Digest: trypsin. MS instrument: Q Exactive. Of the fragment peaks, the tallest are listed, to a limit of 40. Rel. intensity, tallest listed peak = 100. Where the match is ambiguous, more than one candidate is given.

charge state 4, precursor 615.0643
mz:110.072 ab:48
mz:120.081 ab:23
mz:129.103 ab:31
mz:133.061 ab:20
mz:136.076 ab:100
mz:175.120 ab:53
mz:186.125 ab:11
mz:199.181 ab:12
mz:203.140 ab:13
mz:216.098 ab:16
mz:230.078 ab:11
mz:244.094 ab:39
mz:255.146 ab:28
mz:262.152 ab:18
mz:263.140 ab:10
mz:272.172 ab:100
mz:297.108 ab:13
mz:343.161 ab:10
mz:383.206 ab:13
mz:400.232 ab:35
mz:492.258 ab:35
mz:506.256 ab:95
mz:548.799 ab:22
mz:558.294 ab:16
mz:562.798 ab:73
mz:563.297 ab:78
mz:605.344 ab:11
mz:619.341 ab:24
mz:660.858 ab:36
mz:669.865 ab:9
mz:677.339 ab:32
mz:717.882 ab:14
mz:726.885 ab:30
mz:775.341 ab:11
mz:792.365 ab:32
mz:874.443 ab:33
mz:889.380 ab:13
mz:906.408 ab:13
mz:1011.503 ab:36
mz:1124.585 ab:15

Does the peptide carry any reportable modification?
No, there is none to report.

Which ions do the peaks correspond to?
y1 (175.120) | y2 (272.172) | y3 (400.232) | y4 (563.297) | y5 (677.339) | y6 (792.365) | y7 (906.408) | b2 (244.094) | b3 (343.161) | b7 (874.443) | b8 (1011.503) | b8(2+) (506.256) | b9 (1124.585) | b9(2+) (562.798) | b10(2+) (619.341) | b11(2+) (669.865) | b12(2+) (726.885) | y2-17 (255.146) | y3-17 (383.206) | y6-17 (775.341) | y7-17 (889.380) | b11-18(2+) (660.858) | b12-18(2+) (717.882) | a2 (216.098) | int. ND (230.078) | immonium H (110.072) | immonium F (120.081) | immonium Y (136.076)

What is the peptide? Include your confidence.
DQVIRFDHLITNVNDNYQPR, very strong